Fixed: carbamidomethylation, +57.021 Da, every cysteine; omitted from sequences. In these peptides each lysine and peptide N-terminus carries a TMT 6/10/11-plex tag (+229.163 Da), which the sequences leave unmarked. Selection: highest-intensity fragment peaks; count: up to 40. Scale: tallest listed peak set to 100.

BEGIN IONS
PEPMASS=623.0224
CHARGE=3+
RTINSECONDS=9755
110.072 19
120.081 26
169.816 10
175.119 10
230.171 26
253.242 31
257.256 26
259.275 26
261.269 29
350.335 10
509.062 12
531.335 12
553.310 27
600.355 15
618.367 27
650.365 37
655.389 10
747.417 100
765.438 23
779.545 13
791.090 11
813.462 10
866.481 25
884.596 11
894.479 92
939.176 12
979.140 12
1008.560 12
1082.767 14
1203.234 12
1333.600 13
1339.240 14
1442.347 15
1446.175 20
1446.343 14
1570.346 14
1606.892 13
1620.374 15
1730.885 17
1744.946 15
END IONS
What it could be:
* SITSFEILPPPPPSR 0.99
Modifications: only the fixed ones; Elemental formula: C84[13C]4H140N19[15N]O24; Precursor error: -0.0 ppm; Intensity explained: 49%; Bond coverage: 8 of 14; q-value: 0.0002; Protein: Glutamate synthase (NADPH/NADH) (MGAL_10B036620, A0A8B6CAD4); Taxon: Mytilus galloprovincialis; Residues the ladder does not order: S1-T3, P11-S14
Identified fragments: 120.081 -> imm(F) | 175.119 -> y1 | 230.171 -> cleaved tag | 531.335 -> b3 | 553.310 -> y5 | 600.355 -> b4-H2O | 618.367 -> b4 | 650.365 -> y6 | 747.417 -> y7 | 765.438 -> b5 | 866.481 -> a6 | 894.479 -> b6

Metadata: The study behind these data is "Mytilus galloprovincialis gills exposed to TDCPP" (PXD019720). Species sampled: Mytilus galloprovincialis. Gill proteins extracted in urea/thiourea/CHAPS, pooled (4 gills), acetone-precipitated, reduced, alkylated, trypsin-digested, TMT6plex-labelled, high-pH reversed-phase fractionated (8 fractions); nanoLC-MS/MS on an LTQ Orbitrap Elite. Experimental condition: run type: fraction series; material: gills; mixed conditions: control, solvent control (acetone) and TDCPP 10 µg/L at 7 and 28 days; extract: high pH reversed-phase peptide fraction; fraction: fraction 6. enzyme=trypsin. Tandem mass spectra were obtained on LTQ Orbitrap Elite.